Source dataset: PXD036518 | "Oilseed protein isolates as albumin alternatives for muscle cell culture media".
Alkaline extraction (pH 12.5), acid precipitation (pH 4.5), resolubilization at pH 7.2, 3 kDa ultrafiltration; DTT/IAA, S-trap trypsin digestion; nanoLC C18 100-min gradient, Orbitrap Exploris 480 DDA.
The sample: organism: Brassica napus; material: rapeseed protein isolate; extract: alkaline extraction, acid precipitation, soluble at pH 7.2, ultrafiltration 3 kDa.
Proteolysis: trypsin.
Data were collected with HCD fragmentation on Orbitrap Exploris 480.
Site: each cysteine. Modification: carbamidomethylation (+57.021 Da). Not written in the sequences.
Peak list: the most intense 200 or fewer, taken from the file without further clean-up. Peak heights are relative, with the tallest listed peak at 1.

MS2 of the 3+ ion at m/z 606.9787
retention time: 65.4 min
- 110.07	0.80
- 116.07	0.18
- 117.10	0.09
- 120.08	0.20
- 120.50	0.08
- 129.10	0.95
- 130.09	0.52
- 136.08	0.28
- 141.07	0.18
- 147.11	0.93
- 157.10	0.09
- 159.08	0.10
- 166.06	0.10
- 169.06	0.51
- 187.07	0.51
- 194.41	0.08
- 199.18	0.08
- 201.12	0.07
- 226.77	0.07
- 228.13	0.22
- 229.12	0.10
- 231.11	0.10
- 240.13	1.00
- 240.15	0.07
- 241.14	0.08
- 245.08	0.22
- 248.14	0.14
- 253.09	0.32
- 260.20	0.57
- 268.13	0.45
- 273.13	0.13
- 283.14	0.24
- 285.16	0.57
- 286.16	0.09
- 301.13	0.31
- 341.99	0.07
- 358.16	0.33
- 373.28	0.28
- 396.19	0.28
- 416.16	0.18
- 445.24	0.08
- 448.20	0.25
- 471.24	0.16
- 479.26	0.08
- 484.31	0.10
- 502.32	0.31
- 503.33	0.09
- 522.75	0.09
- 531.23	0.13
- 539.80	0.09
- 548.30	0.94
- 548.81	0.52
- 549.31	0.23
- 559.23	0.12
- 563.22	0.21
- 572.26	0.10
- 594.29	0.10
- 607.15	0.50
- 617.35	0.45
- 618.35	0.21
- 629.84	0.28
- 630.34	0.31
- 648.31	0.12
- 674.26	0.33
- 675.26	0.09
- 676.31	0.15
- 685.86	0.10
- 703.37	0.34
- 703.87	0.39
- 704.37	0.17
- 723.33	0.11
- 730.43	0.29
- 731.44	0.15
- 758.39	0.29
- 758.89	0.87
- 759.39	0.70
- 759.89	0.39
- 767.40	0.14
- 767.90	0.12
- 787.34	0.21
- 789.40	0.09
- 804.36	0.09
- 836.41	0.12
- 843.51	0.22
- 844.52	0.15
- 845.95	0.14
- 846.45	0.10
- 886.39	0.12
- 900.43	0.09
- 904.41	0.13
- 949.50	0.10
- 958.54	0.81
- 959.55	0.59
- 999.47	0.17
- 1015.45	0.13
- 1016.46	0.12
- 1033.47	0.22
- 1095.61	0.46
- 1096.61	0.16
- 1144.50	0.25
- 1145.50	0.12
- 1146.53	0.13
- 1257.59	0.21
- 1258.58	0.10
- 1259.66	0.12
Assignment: EGVQFYHDLIDELLK (high, 99%)
PTMs: none | Elemental formula: C84H127N19O26 | Monoisotopic mass: 1817.9200 Da | Precursor mass error: -3.1 ppm | Stretches of unproven order: E1-G2
Peak assignments:
- 129.10: y1-H2O
- 548.30: y9++
- 147.11: y1
- 758.89: y12-NH3++
- 958.54: y8
- 110.07: H immonium
- 759.39: y12-NH3++ iso1
- 959.55: y8 iso1
- 285.16: internal-GVQ
- 260.20: y2
- 548.81: y9++ iso1
- 130.09: y1-NH3
- 187.07: b2
- 169.06: b2-H2O
- 1095.61: y9
- 268.13: b3-H2O
- 617.35: y5
- 759.89: y12-NH3++ iso2
- 703.87: y11++ iso1
- 703.37: y11++
- 358.16: internal-IDE
- 253.09: internal-HD
- 502.32: y4
- 301.13: internal-YH
- 630.34: y10++ iso1
- 730.43: y6
- 758.39: y12-H2O++
- 629.84: y10++
- 136.08: Y immonium
- 396.19: b4-H2O
- 373.28: y3
- 448.20: internal-FYH
- 549.31: y9++ iso2
- 245.08: internal-DE
- 843.51: y7
- 228.13: internal-VQ
- 563.22: internal-FYHD
- 618.35: y5 iso1
- 120.08: F immonium
- 416.16: internal-YHD
- 704.37: y11++ iso2
- 471.24: internal-LIDE
- 1096.61: y9 iso1
- 731.44: y6 iso1
- 844.52: y7 iso1
- 767.40: y12++
- 273.13: internal-YH-CO
- 767.90: y12++ iso1
- 229.12: internal-DL
- 159.08: a2
- 484.31: y4-H2O
- 503.33: y4 iso1
- 157.10: internal-GV
- 286.16: internal-GVQ iso1
- 479.26: internal-HDLI
- 201.12: internal-DL-CO